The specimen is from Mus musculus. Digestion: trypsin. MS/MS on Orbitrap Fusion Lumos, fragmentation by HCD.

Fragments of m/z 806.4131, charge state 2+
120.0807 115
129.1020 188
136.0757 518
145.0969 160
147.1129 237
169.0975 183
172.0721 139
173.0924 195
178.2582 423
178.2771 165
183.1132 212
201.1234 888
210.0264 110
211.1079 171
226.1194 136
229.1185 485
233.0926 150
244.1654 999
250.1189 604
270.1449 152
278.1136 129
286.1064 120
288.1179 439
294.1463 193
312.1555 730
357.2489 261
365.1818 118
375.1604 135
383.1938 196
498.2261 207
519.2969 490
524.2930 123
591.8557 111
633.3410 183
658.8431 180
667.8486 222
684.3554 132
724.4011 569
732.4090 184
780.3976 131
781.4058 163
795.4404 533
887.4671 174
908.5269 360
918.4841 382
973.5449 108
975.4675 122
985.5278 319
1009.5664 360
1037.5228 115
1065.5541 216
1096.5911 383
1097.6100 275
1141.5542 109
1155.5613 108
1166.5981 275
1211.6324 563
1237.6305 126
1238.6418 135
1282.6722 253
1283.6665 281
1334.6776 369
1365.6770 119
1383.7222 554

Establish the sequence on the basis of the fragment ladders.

The precursor ion (m/z 806.4131, charge 2+) has a neutral mass of 1610.812 Da.

y series, C-terminal residue first, counted from water plus a proton (19.018):
y1 147.1129: +128.0951 = K
y2 244.1654: +97.0525 = P
y3 357.2489: +113.0835 = L/I
y(n) 724.4011: +367.1522 = a stretch of undetermined residues
y(n) 795.4404: +71.0393 = A
y(n) 908.5269: +113.0865 = L/I
y(n) 1009.5664: +101.0395 = T
y(n) 1096.5911: +87.0247 = S
y(n) 1211.6324: +115.0413 = D
y(n) 1282.6722: +71.0398 = A
y(n) 1383.7222: +101.0500 = T
Remaining mass between the last y ion and MH+: 228.10 = a gap that could be D + L/I, or E + V, or M + P, or N + N

What the steps support is [228.10]TADSTLA[367.1522]LPK; they leave the rest open. L = Leu or Ile.

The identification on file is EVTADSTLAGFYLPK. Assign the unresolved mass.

228.10 Da is EV, whose residues add up to 228.111.
367.1522 Da is GFY, whose residues add up to 367.153.
Peptide mass: 1610.819 Da (calculated).

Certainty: confident, 99%
Peak labels:
| m/z | ion |
|---|---|
| 120.08 | immonium F |
| 129.10 | y1-H2O |
| 136.08 | immonium Y |
| 145.10 | TA-CO internal |
| 147.11 | y1 |
| 173.09 | TA internal |
| 201.12 | a2 |
| 211.11 | b2-H2O |
| 229.12 | b2 |
| 244.17 | y2 |
| 288.12 | TAD internal |
| 312.16 | b3-H2O |
| 357.25 | y3 |
| 383.19 | b4-H2O |
| 498.23 | b5-H2O |
| 724.40 | y6 |
| 795.44 | y7 |
| 908.53 | y8 |
| 1009.57 | y9 |
| 1096.59 | y10 |
| 1211.63 | y11 |
| 1282.67 | y12 |
| 1283.67 | y12 isotope |
| 1383.72 | y13 |